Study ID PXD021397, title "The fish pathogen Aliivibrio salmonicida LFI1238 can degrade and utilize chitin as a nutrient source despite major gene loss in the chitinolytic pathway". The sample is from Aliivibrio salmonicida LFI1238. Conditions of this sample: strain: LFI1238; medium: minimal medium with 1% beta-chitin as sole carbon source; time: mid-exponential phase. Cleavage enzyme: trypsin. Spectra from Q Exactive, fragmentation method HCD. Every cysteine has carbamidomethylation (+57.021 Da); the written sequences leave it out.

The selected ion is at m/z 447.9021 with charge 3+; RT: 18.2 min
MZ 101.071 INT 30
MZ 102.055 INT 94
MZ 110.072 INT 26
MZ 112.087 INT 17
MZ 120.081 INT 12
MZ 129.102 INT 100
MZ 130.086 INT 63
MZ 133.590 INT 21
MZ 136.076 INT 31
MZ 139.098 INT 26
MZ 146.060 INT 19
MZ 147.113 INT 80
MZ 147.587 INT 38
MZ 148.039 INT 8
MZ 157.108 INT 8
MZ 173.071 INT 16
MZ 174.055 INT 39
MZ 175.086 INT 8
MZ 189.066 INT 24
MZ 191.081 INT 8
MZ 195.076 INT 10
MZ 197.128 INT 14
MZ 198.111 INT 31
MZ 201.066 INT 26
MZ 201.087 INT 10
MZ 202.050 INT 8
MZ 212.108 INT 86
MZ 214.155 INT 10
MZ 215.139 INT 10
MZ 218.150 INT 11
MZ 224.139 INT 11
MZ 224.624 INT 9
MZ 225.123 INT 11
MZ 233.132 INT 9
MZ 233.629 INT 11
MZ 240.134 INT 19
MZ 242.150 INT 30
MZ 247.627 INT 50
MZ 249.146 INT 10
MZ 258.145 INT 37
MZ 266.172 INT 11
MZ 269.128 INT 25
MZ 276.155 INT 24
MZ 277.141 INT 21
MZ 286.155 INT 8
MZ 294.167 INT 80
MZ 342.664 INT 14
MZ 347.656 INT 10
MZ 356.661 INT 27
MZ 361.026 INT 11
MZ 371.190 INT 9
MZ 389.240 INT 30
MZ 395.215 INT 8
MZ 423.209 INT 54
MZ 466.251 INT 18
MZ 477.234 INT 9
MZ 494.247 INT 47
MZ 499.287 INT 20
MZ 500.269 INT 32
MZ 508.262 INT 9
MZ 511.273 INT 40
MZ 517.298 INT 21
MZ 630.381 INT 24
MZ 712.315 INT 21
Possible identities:
1. RHEAW(+31.99)IQLEK: highly likely, 90%
Modifications: dioxidation on W5
Calculated monoisotopic mass: 1340.6837 Da
Mass error: +0.6 ppm
Explained intensity: 69%
Backbone bonds with an ion: 8 of 9
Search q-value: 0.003
Protein: 30S ribosomal protein S1 (rpsA, B6EIY0)
Location: 91-100
Organism: Aliivibrio salmonicida
Order taken from the database: R1-H2
Fragment annotation:
101.071	imm(Q)
102.055	imm(E)
110.072	imm(H)
112.087	imm(R-NH3)
129.102	y1-H2O
130.086	y1-NH3
147.113	y1
147.587	b2²⁺
201.087	internal-EA
212.108	b3²⁺
214.155	internal-IQ-CO
242.150	internal-IQ
247.627	b4²⁺
258.145	y2-H2O
266.172	a2
276.155	y2
277.141	b2-NH3
294.167	b2
347.656	b5-H2O²⁺
356.661	b5²⁺
371.190	internal-QLE
389.240	y3
395.215	a3
423.209	b3
466.251	a4
477.234	b7²⁺
494.247	b4
499.287	y4-H2O
500.269	y4-NH3
517.298	y4
630.381	y5
712.315	b5